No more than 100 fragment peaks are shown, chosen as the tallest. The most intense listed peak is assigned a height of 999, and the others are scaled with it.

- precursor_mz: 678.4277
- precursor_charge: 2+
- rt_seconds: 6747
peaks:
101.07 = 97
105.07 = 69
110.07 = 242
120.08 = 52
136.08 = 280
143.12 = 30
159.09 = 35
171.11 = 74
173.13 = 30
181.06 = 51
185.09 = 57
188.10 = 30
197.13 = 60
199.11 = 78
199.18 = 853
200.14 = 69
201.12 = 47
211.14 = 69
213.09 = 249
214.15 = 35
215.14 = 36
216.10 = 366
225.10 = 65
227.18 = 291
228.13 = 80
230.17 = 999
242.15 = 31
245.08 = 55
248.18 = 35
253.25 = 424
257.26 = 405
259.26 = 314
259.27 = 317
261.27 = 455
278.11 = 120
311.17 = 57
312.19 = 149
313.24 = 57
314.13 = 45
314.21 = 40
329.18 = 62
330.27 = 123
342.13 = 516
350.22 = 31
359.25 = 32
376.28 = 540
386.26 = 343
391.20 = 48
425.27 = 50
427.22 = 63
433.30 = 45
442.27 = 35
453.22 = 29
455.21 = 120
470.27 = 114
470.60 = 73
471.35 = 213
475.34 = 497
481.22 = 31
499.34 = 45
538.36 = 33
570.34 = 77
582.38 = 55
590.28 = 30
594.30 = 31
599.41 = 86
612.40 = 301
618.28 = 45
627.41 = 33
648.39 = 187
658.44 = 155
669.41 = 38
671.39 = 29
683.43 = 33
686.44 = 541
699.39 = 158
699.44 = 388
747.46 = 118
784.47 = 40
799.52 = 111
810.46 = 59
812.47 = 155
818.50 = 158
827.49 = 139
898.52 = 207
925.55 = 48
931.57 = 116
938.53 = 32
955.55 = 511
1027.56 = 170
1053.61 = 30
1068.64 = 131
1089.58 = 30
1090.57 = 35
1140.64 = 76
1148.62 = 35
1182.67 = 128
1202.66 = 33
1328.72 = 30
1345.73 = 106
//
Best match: TPLILAVSQGK[TMT6plex] (fairly confident, 90%)
Formula: C59[13C]4H111N14[15N]O17 | Calculated mass: 1354.8387 Da | Mass error: +1.6 ppm | Share of listed intensity explained: 18% | Cleavages seen: 8 of 10 | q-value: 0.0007 | Precursor neutral mass: 1354.841 Da | Residues whose order the peaks leave open: T1-P2, S8-Q9
Peaks accounted for: 101.07 imm Q | 171.11 a2 | 199.11 b2 | 230.17 whole tag | 312.19 b3 | 359.25 y1-NH3 | 376.28 y1 | 425.27 b4 | 433.30 y2 | 538.36 b5 | 648.39 y4 | 747.46 y5 | 818.50 y6 | 931.57 y7

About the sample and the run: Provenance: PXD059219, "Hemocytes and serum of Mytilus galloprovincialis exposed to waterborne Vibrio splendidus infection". The sample originates from Mytilus galloprovincialis. Sample conditions: run type: fraction series; material: hemocytes; tmt mix: 5 control and 5 Vibrio splendidus infected pools; fraction: high pH fraction 6. For digestion, trypsin was used. The data come from LTQ Orbitrap Elite.